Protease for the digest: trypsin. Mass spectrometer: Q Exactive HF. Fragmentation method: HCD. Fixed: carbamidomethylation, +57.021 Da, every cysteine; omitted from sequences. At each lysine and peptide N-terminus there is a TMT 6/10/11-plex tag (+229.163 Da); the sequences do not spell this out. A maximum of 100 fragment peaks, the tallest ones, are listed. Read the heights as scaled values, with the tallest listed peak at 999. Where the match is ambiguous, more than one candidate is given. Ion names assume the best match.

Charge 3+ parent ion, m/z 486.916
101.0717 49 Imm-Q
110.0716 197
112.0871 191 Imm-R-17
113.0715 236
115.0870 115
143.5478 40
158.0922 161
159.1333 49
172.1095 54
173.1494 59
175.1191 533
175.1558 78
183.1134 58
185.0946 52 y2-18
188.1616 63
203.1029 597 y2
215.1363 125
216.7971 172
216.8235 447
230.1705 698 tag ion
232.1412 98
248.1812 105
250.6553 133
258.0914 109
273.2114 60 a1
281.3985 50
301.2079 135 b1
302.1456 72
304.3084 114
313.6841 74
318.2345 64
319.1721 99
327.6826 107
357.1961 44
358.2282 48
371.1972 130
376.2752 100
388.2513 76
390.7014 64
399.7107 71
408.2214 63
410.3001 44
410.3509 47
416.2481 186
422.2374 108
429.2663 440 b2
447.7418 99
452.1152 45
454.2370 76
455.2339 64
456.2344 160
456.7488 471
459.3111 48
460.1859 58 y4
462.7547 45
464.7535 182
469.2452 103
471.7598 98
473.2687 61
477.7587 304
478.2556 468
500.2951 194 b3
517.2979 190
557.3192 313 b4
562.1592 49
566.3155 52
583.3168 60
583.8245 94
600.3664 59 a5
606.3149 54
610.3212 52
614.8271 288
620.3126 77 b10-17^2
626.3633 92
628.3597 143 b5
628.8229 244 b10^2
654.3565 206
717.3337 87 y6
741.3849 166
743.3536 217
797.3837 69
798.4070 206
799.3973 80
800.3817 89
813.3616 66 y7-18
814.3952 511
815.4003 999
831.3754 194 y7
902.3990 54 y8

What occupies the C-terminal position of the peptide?
Serine, symbol S.

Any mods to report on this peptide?
No reportable modification.

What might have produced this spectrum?
AQAGANTRPCPS
Reliability: 0.99
Alternatives: none close

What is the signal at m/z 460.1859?
The signal at m/z 460.1859 corresponds to y4, namely the last 4 residues (PCPS), charge 1+.

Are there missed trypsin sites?
Count: 0.

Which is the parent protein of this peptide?
Heparan sulfate proteoglycan 2 (Hspg2, F1LTJ5), residues 4397 to 4408 (other genes whose proteins hold it: 1).